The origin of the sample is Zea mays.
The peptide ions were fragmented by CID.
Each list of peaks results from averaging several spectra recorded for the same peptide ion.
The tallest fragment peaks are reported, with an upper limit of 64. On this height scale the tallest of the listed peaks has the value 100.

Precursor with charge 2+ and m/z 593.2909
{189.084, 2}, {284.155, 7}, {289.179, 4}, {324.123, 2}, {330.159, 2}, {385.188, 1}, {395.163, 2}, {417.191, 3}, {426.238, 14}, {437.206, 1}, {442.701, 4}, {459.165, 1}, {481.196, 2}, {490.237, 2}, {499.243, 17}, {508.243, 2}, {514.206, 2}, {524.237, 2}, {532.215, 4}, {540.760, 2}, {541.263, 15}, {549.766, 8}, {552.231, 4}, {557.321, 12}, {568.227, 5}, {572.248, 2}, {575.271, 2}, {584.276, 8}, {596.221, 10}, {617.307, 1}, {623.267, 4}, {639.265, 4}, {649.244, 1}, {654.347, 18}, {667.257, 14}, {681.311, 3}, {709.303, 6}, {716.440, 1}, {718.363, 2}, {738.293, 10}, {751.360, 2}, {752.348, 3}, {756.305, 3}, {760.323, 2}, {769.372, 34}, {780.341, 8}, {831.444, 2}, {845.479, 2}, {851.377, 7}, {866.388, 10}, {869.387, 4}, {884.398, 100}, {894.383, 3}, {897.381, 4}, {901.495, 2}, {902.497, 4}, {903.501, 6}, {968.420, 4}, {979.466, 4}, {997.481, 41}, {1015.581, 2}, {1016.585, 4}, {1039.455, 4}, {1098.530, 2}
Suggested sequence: STIDDLDHAAK
P(correct): 99%
Modified residues: none
Theoretical neutral mass: 1184.5673 Da
Share of listed intensity explained: 72%
Cleavages seen: 10 of 10
Stretches of unproven order: none
Matched peaks:
289.18: y3
426.24: y4
541.26: y5
654.35: y6
769.37: y7
385.19: y7++
884.40: y8
442.70: y8++
997.48: y9
499.24: y9++
1098.53: y10
549.77: y10++
189.08: b2
417.19: b4
532.22: b5
760.32: b7
897.38: b8
968.42: b9
1039.46: b10
524.24: y5-NH3
751.36: y7-H2O
752.35: y7-NH3
866.39: y8-H2O
979.47: y9-H2O
490.24: y9-H2O++
540.76: y10-H2O++
284.16: b3-H2O
514.21: b5-H2O
869.39: a8
584.28: p-H2O++
324.12: internal-DHA
330.16: internal-TID
395.16: internal-DHAA
437.21: internal-LDHA
459.17: internal-DDLD
481.20: internal-DLDH